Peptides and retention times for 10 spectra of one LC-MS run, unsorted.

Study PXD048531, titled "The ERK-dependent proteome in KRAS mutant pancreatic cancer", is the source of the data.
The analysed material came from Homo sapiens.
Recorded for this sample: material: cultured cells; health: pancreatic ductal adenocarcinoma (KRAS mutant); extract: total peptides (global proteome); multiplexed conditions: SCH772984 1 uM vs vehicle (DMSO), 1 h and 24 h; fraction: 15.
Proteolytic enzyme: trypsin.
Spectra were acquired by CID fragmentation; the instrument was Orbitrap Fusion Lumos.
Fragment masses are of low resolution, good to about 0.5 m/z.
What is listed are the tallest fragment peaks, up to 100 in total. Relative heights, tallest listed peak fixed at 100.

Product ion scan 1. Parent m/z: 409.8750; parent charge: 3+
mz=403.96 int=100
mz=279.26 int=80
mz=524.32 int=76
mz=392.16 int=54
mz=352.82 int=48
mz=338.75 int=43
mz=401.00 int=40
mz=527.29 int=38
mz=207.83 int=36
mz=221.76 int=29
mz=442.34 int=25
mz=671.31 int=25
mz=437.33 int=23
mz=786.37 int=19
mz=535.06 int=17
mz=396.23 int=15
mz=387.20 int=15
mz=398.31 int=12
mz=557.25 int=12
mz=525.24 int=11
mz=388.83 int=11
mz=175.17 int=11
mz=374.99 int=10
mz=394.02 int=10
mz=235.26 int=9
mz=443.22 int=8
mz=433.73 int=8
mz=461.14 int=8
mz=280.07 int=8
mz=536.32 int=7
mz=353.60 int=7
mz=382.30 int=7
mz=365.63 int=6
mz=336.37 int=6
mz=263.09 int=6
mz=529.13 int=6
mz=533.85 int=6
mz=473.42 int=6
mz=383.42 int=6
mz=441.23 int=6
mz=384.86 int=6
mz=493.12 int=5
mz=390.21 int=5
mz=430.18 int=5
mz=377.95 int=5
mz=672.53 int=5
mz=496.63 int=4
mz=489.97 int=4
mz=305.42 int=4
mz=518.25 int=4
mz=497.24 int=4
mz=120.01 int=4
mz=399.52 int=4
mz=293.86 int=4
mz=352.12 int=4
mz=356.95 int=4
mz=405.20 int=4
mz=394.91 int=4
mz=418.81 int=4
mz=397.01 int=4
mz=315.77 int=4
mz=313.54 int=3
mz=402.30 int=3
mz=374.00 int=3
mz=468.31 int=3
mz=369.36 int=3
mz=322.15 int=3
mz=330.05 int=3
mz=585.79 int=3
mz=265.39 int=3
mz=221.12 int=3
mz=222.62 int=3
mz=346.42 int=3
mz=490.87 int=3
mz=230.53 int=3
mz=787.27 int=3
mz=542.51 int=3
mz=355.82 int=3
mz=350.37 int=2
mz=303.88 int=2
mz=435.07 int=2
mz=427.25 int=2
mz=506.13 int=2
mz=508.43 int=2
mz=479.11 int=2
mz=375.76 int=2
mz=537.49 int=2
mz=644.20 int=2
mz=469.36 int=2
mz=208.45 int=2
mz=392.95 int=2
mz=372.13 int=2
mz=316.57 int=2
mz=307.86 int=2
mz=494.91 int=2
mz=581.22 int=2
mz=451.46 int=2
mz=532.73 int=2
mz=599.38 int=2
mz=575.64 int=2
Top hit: [TMTpro]-HDFSFDR
Confidence: 0.95
Not ruled out: -
Peak assignments:
  175.17 y1
  221.76 b1++
  279.26 b2++
  352.82 b3++
  387.20 b4-H2O++
  394.02 y6++
  396.23 b4++
  403.96 prec-H2O+++
  437.33 y3
  442.34 b1
  443.22 b1 M+1
  524.32 y4
  525.24 y4 M+1
  527.29 b6++
  557.25 b2
  671.31 y5
  786.37 y6
  787.27 y6 M+1
RT: 32.7 min

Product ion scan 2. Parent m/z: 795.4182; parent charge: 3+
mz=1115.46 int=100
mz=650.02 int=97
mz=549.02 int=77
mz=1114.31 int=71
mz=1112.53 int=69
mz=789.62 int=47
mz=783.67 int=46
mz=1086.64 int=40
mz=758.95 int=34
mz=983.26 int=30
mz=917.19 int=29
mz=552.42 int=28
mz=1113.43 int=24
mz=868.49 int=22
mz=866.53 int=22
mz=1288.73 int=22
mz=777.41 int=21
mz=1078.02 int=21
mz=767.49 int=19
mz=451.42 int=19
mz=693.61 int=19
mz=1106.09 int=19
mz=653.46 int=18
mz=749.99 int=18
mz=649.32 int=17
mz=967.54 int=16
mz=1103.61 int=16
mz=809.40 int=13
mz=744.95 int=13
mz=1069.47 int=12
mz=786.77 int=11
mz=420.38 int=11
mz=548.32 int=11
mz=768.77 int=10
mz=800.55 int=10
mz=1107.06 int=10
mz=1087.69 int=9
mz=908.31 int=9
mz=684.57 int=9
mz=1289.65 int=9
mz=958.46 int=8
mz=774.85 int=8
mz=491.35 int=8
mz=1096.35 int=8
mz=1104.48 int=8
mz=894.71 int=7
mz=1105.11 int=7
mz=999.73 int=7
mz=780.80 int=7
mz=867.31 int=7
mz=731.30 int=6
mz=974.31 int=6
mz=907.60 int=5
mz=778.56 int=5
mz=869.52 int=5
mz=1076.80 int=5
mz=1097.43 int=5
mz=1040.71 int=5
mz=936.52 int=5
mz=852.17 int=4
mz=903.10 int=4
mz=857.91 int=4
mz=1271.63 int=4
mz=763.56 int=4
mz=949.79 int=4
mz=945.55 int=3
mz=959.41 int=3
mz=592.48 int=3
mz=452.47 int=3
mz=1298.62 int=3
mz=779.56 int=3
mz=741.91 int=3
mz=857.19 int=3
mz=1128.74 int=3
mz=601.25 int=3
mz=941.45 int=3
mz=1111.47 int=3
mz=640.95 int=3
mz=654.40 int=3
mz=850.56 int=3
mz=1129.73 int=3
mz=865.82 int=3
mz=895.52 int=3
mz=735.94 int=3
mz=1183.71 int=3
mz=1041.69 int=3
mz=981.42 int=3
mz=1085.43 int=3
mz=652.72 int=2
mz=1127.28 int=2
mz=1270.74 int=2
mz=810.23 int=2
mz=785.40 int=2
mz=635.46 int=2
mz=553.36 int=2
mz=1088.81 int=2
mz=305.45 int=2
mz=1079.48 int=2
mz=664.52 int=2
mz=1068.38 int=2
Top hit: [TMTpro]-DK[TMTpro]EDSDSMTNTTK[TMTpro]
Confidence: 0.99
Not ruled out: -
Peak assignments:
  420.38 b1
  451.42 y1
  452.47 y1 M+1
  491.35 b3++ or y6-H2O++
  549.02 b4++
  552.42 y2
  553.36 y2 M+1
  635.46 y3-H2O
  650.02 b6++
  653.46 y3
  654.40 y3 M+1
  684.57 b7-H2O++
  693.61 b7++ or y10-H2O++
  749.99 b8-H2O++
  758.95 b8++
  767.49 y4
  789.62 prec-H2O+++
  800.55 b9-H2O++
  809.40 b9++
  850.56 y5-H2O
  866.53 b10++
  868.49 y5
  869.52 y5 M+1
  917.19 b11++
  967.54 b12++
  983.26 y12++
  999.73 y6
  1086.64 y7
  1087.69 y7 M+1
  1183.71 b5
  1288.73 y9
  1289.65 y9 M+1
RT: 37.7 min

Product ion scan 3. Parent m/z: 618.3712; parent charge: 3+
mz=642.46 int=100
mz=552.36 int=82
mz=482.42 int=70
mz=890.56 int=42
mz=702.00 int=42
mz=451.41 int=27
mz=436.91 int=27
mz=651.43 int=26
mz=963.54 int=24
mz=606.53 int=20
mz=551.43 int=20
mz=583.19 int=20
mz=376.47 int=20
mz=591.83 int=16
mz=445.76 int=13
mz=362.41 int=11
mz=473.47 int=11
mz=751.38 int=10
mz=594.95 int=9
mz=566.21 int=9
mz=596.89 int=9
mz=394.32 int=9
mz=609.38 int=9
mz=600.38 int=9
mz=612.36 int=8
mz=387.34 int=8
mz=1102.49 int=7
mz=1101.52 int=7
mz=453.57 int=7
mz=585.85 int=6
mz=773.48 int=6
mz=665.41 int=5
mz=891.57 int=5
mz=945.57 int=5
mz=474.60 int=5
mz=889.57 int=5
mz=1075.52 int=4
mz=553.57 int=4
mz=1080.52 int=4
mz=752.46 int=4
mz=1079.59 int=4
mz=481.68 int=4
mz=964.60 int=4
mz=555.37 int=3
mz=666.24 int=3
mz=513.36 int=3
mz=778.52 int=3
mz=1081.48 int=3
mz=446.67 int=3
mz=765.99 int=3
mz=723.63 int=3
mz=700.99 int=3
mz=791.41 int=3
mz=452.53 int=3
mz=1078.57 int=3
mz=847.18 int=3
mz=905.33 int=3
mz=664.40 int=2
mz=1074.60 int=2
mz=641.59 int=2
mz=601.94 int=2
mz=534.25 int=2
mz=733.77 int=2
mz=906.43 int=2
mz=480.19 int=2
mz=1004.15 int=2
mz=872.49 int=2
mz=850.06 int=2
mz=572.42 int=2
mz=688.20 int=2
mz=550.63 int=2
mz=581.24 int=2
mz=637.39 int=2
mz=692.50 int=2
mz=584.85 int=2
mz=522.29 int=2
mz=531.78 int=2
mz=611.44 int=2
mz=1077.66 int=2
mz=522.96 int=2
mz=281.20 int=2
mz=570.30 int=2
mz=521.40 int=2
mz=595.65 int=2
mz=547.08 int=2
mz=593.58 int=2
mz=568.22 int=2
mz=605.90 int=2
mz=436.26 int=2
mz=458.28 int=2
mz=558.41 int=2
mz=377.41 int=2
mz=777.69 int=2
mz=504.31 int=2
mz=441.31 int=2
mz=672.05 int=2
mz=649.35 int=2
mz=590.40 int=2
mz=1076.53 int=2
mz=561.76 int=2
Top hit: [TMTpro]-GTALGSVPGGSITK[TMTpro]
Confidence: 0.99
Not ruled out: -
Peak assignments:
  362.41 b1
  436.91 b7-H2O++
  445.76 b7++
  451.41 y1
  452.53 y1 M+1
  473.47 y7-H2O++
  482.42 y7++
  551.43 b10++
  552.36 y2
  594.95 b11++ or y10-H2O++
  612.36 prec-H2O+++
  642.46 b12-H2O++
  651.43 b12++ or y11-H2O++
  665.41 y3
  702.00 b13++
  773.48 b6-H2O
  890.56 b7
  891.57 b7 M+1
  963.54 y7
  964.60 y7 M+1
  1101.52 b10
RT: 63.6 min

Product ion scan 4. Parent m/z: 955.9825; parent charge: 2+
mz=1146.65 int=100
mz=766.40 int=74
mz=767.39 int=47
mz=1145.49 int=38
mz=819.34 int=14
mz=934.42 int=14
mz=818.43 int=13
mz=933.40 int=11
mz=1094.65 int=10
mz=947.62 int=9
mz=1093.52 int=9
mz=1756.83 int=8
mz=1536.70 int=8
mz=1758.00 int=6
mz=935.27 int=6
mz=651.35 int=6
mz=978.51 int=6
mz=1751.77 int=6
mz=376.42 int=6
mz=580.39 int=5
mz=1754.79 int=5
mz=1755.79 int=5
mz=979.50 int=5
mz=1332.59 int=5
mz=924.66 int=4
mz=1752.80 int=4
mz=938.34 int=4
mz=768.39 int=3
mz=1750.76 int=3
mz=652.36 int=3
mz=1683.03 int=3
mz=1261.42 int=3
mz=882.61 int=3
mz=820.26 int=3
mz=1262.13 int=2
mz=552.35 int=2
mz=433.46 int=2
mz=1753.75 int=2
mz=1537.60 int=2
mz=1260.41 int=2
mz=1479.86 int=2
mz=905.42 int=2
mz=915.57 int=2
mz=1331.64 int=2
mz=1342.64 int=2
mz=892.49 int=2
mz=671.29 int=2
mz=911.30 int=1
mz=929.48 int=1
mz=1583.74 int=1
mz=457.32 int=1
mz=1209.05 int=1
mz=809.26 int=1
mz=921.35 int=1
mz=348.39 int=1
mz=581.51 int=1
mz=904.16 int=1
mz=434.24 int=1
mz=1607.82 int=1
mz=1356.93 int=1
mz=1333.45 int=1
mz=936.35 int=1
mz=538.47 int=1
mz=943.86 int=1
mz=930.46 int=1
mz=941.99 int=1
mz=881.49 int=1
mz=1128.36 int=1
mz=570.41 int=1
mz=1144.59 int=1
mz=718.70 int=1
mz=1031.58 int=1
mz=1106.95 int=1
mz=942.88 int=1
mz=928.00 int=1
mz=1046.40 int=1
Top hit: [TMTpro]-AGFADPDDFTLGAGPR
Confidence: 0.99
Not ruled out: -
Peak assignments:
  376.42 b1
  433.46 b2
  580.39 b3
  581.51 b3 M+1
  651.35 b4
  652.36 b4 M+1
  766.40 b5
  767.39 b5 M+1
  818.43 y8
  933.40 y9
  978.51 b7
  979.50 b7 M+1
  1093.52 b8
  1145.49 y11
RT: 88.9 min

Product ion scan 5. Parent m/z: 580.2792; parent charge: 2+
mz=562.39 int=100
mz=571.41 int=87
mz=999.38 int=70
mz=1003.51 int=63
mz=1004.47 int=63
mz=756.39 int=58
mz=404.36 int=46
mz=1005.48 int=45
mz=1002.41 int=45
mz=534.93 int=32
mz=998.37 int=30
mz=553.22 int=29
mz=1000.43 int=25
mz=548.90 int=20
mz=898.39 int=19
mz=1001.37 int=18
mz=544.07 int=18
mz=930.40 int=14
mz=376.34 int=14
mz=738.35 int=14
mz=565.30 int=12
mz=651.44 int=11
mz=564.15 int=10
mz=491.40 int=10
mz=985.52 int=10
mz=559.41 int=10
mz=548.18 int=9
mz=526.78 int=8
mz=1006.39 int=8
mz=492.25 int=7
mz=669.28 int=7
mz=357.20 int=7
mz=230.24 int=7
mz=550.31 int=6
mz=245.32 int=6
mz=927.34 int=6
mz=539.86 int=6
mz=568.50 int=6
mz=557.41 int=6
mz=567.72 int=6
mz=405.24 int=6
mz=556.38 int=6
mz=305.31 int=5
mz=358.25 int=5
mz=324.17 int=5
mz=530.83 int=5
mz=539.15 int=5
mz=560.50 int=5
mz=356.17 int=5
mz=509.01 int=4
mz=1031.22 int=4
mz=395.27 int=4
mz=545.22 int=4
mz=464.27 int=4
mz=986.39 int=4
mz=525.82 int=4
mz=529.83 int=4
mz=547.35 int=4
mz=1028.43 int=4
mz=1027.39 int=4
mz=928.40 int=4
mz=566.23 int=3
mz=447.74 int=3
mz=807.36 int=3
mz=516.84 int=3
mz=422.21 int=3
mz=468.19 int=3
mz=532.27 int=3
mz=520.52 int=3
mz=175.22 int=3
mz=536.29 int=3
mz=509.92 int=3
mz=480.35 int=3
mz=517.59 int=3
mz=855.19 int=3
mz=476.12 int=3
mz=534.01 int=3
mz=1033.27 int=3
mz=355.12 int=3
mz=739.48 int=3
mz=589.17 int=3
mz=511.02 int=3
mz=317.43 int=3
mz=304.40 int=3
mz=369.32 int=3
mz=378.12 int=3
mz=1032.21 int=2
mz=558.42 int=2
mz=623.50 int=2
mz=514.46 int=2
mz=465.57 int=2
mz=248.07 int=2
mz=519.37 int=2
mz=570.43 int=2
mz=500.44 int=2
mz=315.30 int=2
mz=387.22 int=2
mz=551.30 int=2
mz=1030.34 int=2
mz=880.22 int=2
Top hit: [TMTpro]-VSC[Carbamidomethyl]SC[Carbamidomethyl]SR
Confidence: 0.99
Not ruled out: -
Peak assignments:
  175.22 y1
  376.34 a1
  404.36 b1
  422.21 y3
  491.40 b2
  571.41 prec-H2O++
  623.50 a3
  651.44 b3
  669.28 y5
  738.35 y6-H2O or b4
  756.39 y6
  898.39 b5
  985.52 b6
  986.39 b6 M+1
RT: 10.7 min

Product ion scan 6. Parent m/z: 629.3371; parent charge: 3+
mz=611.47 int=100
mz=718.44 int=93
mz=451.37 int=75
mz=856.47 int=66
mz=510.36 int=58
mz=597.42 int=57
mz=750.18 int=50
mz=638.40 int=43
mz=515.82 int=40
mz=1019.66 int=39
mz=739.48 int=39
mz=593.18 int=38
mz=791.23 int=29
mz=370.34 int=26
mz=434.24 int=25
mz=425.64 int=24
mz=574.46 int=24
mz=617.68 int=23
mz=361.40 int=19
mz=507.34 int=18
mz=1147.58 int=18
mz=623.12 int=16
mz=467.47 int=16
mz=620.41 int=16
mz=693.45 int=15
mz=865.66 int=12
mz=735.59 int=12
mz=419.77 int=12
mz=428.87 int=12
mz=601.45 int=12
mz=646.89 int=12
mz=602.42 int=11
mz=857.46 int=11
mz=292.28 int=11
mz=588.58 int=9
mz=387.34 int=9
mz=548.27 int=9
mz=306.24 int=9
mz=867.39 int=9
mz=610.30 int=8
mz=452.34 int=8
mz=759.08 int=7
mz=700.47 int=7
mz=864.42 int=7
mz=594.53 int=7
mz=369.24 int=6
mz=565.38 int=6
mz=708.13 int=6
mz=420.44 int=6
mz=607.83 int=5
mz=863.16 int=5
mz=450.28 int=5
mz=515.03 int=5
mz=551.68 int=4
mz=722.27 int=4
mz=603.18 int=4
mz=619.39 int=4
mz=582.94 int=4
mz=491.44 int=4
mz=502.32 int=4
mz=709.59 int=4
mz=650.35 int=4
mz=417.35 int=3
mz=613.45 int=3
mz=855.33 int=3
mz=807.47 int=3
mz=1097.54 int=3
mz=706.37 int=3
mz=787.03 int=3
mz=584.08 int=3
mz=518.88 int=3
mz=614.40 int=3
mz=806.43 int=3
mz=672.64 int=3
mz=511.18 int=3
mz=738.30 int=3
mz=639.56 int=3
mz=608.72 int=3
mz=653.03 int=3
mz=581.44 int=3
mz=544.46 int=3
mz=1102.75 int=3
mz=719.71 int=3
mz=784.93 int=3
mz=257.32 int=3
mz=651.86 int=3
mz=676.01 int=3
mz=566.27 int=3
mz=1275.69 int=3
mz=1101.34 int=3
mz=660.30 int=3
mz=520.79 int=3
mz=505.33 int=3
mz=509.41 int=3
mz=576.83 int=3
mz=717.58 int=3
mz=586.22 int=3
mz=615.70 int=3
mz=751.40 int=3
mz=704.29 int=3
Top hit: [TMTpro]-SLSTYYQQC[Carbamidomethyl]K[TMTpro]
Confidence: 0.99
Not ruled out: -
Peak assignments:
  306.24 y2++
  370.34 y3++
  419.77 b5-H2O++
  428.87 b5++
  434.24 y4++
  451.37 y1
  452.34 y1 M+1
  505.33 b2
  510.36 b6++
  515.82 y5++
  574.46 b7++ or b3-H2O
  597.42 y6++
  611.47 y2
  638.40 b8++
  693.45 b4
  718.44 b9++
  739.48 y3
  856.47 b5
  857.46 b5 M+1
  867.39 y4
  1019.66 b6
  1147.58 b7
  1275.69 b8
RT: 57.4 min

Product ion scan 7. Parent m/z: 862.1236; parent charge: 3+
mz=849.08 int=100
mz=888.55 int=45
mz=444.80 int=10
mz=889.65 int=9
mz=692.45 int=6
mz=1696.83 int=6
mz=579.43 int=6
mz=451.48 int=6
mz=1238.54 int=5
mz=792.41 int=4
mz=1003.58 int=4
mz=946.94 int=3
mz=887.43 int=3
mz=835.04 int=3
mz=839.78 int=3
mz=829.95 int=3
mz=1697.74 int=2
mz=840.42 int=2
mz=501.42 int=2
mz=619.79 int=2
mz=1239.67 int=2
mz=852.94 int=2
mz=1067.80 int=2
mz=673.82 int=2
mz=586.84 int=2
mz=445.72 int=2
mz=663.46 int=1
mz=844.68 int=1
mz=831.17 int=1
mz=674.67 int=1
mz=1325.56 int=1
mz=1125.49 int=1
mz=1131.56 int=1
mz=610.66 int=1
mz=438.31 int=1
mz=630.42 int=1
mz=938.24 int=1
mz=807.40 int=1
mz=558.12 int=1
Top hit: [TMTpro]-SSEDATDDISSGNIPVLQK[TMTpro]
Confidence: 0.99
Not ruled out: -
Peak assignments:
  444.80 y5++
  451.48 y1
  501.42 y6++
  579.43 y2
  619.79 b9++
  692.45 y3
  792.41 b13++
  839.78 b14-H2O++
  849.08 b14++
  888.55 y5
  889.65 y5 M+1
  946.94 b16++
  1003.58 b17++
  1125.49 b8
  1238.54 b9
  1239.67 b9 M+1
  1696.83 b14
  1697.74 b14 M+1
RT: 83.5 min

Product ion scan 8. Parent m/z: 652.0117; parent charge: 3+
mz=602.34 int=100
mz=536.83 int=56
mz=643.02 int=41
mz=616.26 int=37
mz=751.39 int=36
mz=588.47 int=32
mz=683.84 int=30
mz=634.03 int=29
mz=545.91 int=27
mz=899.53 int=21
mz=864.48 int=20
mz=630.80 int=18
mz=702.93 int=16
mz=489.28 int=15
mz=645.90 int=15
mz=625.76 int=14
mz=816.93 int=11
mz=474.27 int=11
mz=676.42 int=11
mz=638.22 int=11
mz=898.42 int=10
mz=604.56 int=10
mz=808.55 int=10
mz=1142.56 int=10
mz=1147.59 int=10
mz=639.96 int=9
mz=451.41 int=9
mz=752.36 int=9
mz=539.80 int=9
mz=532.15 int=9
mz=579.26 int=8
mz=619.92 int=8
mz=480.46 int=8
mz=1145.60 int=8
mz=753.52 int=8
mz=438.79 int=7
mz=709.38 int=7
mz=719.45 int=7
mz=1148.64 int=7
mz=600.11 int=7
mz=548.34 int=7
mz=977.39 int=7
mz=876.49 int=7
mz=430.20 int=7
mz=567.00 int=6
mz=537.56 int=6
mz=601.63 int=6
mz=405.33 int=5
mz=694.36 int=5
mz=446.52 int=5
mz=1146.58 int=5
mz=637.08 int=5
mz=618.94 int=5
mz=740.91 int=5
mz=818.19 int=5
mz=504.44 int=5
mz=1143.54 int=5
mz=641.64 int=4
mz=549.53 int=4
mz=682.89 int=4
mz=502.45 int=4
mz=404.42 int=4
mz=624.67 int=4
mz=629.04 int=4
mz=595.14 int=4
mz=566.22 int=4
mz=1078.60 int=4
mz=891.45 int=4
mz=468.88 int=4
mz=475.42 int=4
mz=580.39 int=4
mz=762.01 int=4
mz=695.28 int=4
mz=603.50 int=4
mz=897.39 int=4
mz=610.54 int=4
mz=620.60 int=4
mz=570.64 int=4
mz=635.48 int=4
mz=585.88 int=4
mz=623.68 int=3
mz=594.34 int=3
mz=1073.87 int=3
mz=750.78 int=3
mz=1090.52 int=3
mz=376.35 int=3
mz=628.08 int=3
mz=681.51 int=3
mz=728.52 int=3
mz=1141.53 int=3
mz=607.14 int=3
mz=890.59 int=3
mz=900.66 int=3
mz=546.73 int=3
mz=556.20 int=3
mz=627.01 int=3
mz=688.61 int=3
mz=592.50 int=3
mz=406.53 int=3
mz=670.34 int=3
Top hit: [TMTpro]-TQENVTLIYNPSDR
Confidence: 0.99
Not ruled out: -
Peak assignments:
  474.27 y4
  475.42 y4 M+1
  489.28 y8++
  536.83 b7-H2O++
  539.80 y9++
  545.91 b7++
  588.47 y5
  602.34 b8++
  683.84 b9++
  751.39 y6
  752.36 y6 M+1
  864.48 y7
  876.49 b5
  1078.60 y9
RT: 64.5 min

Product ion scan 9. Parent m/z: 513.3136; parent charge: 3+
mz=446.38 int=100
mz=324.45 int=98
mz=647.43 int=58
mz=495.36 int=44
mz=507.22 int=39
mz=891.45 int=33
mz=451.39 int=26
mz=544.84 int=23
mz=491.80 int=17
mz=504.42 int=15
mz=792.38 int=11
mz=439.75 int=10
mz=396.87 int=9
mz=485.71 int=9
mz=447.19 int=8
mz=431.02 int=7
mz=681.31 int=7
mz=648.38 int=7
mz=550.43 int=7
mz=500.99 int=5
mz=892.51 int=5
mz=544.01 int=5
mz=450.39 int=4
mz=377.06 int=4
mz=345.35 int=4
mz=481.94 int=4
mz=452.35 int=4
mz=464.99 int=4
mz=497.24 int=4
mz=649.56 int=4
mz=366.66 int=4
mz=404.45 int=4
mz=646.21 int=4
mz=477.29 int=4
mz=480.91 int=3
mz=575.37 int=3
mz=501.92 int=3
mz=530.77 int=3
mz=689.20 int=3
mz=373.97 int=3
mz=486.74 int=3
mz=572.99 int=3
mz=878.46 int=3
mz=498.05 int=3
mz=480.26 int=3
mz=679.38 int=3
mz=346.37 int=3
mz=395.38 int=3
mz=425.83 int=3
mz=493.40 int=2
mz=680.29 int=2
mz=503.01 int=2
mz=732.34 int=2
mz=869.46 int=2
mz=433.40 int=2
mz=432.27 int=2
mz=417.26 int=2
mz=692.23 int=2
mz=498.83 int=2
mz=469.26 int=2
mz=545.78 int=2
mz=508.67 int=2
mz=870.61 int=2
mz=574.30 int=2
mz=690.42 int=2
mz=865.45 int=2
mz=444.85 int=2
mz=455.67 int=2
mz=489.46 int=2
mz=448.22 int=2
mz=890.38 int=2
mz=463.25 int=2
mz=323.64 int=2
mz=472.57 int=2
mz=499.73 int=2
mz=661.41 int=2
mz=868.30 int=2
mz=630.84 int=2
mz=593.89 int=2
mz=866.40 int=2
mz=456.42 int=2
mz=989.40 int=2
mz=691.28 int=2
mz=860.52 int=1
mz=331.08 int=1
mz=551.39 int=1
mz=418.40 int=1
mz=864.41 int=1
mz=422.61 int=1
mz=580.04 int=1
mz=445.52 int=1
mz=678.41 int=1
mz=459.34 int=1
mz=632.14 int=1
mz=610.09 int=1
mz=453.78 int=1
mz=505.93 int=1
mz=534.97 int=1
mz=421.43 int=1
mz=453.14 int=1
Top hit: [TMTpro]-IENMVPVK[TMTpro]
Confidence: 0.98
Not ruled out: -
Peak assignments:
  324.45 y3++
  396.87 b4++
  439.75 y5++
  446.38 b5++
  451.39 y1
  452.35 y1 M+1
  485.71 b6-H2O++
  507.22 prec-H2O+++
  550.43 y2
  551.39 y2 M+1
  647.43 y3
  648.38 y3 M+1
  792.38 b4
  891.45 b5
  892.51 b5 M+1
RT: 75.5 min

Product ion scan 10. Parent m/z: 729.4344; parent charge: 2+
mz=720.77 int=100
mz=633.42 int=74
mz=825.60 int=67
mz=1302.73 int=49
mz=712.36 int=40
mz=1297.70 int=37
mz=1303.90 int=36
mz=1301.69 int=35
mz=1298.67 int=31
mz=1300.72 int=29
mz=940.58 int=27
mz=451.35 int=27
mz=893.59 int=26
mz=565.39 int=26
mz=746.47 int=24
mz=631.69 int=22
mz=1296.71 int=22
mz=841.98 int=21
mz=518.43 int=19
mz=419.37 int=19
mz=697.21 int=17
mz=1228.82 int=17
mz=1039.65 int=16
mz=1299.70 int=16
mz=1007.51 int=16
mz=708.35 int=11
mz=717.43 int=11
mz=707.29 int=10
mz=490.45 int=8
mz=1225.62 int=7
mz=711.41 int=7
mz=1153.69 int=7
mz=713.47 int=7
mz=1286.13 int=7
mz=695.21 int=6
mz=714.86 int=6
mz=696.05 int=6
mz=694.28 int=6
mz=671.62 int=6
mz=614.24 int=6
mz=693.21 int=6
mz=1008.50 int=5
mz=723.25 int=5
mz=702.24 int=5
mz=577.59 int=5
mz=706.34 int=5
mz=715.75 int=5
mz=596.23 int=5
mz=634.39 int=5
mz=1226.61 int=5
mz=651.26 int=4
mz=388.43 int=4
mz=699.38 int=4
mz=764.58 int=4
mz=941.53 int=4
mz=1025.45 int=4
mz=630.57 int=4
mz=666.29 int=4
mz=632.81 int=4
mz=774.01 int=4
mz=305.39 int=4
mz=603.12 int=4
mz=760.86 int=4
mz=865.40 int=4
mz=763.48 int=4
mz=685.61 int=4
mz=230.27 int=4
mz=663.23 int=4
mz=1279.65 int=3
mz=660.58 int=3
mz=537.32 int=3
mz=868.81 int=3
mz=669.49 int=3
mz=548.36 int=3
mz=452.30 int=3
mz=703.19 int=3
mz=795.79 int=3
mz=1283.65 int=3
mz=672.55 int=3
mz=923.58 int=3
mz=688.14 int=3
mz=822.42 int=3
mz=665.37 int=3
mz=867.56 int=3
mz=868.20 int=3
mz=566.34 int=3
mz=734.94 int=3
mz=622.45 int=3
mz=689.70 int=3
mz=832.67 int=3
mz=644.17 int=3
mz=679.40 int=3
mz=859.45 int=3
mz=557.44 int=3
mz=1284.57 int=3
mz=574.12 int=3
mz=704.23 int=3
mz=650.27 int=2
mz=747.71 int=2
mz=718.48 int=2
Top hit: [TMTpro]-NVDIFNK[TMTpro]
Confidence: 0.99
Not ruled out: -
Peak assignments:
  419.37 b1
  451.35 y1
  452.30 y1 M+1
  490.45 a2
  518.43 b2
  548.36 y2-NH3
  565.39 y2
  566.34 y2 M+1
  633.42 b3
  634.39 b3 M+1
  712.36 y3
  713.47 y3 M+1
  720.77 prec-H2O++
  746.47 b4
  825.60 y4
  893.59 b5
  923.58 y5-NH3
  940.58 y5
  941.53 y5 M+1
  1007.51 b6
  1008.50 b6 M+1
  1039.65 y6
RT: 69.9 min